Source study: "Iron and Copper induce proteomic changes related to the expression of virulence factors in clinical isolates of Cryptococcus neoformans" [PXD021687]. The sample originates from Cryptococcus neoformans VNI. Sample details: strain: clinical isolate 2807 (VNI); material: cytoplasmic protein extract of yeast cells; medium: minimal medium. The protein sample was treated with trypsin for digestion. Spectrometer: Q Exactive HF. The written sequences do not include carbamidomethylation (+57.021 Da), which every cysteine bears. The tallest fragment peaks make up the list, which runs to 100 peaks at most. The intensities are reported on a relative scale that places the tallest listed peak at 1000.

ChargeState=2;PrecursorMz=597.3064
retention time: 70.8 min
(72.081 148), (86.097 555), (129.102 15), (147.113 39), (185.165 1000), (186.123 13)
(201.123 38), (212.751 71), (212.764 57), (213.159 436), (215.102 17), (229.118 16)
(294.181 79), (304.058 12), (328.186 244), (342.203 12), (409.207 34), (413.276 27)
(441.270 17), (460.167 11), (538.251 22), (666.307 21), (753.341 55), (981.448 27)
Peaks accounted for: 185.165 -> a2 | 86.097 -> imm. L/I | 213.159 -> b2 | 328.186 -> b3 | 72.081 -> imm. V | 294.181 -> y2 | 753.341 -> y6 | 147.113 -> y1 | 201.123 -> internal LS | 409.207 -> y3 | 981.448 -> y8 | 413.276 -> a4 | 538.251 -> y4 | 666.307 -> y5 | 441.270 -> b4 | 215.102 -> internal VD | 229.118 -> internal DL | 129.102 -> y1-H2O | 460.167 -> internal SQED
Top candidate: LVDLSQEDFK
Certainty: firm
Mods: none | Monoisotopic mass: 1192.5976 Da | Intensity explained: 94% | Neutral mass: 1192.598 Da | Stretches of unproven order: L1-V2